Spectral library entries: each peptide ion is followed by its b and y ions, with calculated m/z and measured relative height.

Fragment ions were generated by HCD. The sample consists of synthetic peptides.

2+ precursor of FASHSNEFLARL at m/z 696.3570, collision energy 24
{132.10, 2} "y_1";{219.11, 9} "b_2";{288.20, 8} "y_2";{306.14, 3} "b_3";{359.24, 10} "y_3";
{443.20, 21} "b_4";{472.32, 8} "y_4";{530.24, 11} "b_5";{543.79, 61} "y_9^2";{587.30, 100} "y_10^2";
{619.39, 14} "y_5";{622.82, 26} "y_11^2";{630.81, 30} "b_11^2";{644.28, 4} "b_6";{748.44, 8} "y_6";
{773.32, 8} "b_7";{862.48, 21} "y_7";{920.39, 5} "b_8";{949.51, 49} "y_8";{1033.47, 6} "b_9";
{1086.57, 8} "y_9";{1104.51, 4} "b_10";{1173.60, 10} "y_10"

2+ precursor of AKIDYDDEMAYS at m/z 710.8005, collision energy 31
{106.05, 15} "y_1";{200.14, 16} "b_2";{269.11, 98} "y_2";{313.22, 7} "b_3";{428.25, 15} "b_4";
{475.71, 6} "b_8^2";{591.31, 11} "b_5";{706.34, 10} "b_6";{821.37, 18} "b_7";{950.41, 88} "b_8";
{1081.45, 70} "b_9";{1152.49, 100} "b_10"

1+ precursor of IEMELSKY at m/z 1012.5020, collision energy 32
{182.08, 7} "y_1";{243.13, 100} "b_2";{310.18, 41} "y_2";{374.17, 78} "b_3";{397.21, 40} "y_3";
{503.22, 96} "b_4";{510.29, 25} "y_4";{616.30, 13} "b_5";{639.33, 13} "y_5";{703.33, 7} "b_6";
{770.38, 17} "y_6";{899.42, 6} "y_7"

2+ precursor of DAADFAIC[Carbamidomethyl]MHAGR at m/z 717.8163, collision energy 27
{187.07, 40} "b_2";{258.11, 20} "b_3";{303.18, 42} "y_3";{373.14, 29} "b_4";{458.22, 25} "y_8^2";
{531.75, 36} "y_9^2";{571.28, 20} "y_5";{589.27, 35} "y_10^2";{591.24, 24} "b_6";{624.78, 38} "y_11^2";
{660.30, 23} "y_12^2";{731.31, 100} "y_6";{844.39, 89} "y_7";{915.43, 88} "y_8";{1062.50, 73} "y_9";
{1177.52, 48} "y_10"